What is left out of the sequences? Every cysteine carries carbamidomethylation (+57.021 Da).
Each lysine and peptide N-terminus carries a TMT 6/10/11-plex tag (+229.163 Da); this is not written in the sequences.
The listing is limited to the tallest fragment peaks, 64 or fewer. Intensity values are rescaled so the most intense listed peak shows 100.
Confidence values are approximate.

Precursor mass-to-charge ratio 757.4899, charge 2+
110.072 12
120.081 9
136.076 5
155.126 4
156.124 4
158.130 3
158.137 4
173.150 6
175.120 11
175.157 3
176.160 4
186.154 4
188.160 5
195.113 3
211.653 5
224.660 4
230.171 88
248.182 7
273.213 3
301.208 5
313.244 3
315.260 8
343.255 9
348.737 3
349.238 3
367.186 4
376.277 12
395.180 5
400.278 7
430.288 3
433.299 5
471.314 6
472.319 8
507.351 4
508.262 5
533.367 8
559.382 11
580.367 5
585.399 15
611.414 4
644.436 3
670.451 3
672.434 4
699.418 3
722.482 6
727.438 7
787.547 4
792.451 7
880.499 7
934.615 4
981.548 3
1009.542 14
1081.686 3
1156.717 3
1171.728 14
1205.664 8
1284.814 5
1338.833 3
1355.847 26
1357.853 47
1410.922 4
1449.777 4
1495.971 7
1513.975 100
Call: ISKFFGK
P(correct): 0.90
Chemical formula: C65[13C]12H123N12[15N]3O15
Share of listed intensity explained: 45%
Bond coverage: 6 of 6
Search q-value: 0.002
Protein: Heat shock 70 kDa protein 4 (HSPA4, P34932)
Residues: 354-360
Residues the ladder does not order: none
Assigned peaks: 376.277 = y1; 433.299 = y2; 580.367 = y3; 727.438 = y4; 1171.728 = y6; 343.255 = b1; 430.288 = b2; 787.547 = b3; 934.615 = b4; 1081.686 = b5; 315.260 = a1; 1513.975 = p; 120.081 = F immonium; 230.171 = cleaved tag

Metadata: The sample was obtained from Homo sapiens. Sample details: strain: iPSC line with NKX2-1 GFP and SFTPC tdTomato reporters; material: iPSC-derived alveolar epithelial type 2 cells; genotype: doxycycline-inducible KRAS G12D in AAVS1; extract: whole proteome; tmt mix: doxycycline vs vehicle. Protease: trypsin. MS instrument: Q Exactive HF-X. The software merged each recognised isotope cluster into one peak at charge 1.